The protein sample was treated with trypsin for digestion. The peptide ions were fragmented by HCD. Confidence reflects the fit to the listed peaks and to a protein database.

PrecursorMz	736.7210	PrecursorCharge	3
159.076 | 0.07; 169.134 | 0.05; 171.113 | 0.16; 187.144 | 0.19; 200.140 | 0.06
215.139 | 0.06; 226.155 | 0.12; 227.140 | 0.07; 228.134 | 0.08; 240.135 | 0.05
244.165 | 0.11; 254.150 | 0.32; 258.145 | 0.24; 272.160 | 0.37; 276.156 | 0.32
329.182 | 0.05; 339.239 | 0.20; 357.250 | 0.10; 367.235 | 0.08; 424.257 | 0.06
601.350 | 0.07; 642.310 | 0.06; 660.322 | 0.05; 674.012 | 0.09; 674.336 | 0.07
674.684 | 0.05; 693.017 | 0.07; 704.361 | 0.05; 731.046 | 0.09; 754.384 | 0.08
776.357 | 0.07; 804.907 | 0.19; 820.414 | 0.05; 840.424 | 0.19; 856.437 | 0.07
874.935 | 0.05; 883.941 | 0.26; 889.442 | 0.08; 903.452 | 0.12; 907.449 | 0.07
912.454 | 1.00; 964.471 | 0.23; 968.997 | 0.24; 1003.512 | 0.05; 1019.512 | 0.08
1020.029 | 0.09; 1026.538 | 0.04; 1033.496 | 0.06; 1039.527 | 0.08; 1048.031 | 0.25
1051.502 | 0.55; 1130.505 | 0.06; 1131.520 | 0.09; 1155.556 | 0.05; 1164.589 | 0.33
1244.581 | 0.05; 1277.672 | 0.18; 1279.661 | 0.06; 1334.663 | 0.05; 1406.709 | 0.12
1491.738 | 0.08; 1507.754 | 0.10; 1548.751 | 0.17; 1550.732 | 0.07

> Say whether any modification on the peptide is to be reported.
No, none to report.

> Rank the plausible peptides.
IGTLGSATTELLSGSTRTADEK
Certainty: secure, 99%

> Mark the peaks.
int. GT	159.076
b2	171.113
int. TL-CO	187.144
int. TL	215.139
a3	244.165
b3-H2O	254.150
y2-H2O	258.145
b3	272.160
y2	276.156
int. GTLG	329.182
b4-H2O	367.235
b5-H2O	424.257
p-NH3+++	731.046
y14++	754.384
y15++	804.907
y7	820.414
y16++	840.424
y17-H2O++	874.935
y17++	883.941
y8-H2O	889.442
y18-H2O++	903.452
y8	907.449
y18++	912.454
y9	964.471
y19++	968.997
y20++	1019.512
b11-H2O	1026.538
y10-H2O	1033.496
y21++	1048.031
y10	1051.502
y11	1164.589
y12	1277.672
y13	1406.709
y14	1507.754

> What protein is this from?
Zinc finger protein 106 (ZNF106, Q9H2Y7), residues 604 to 625.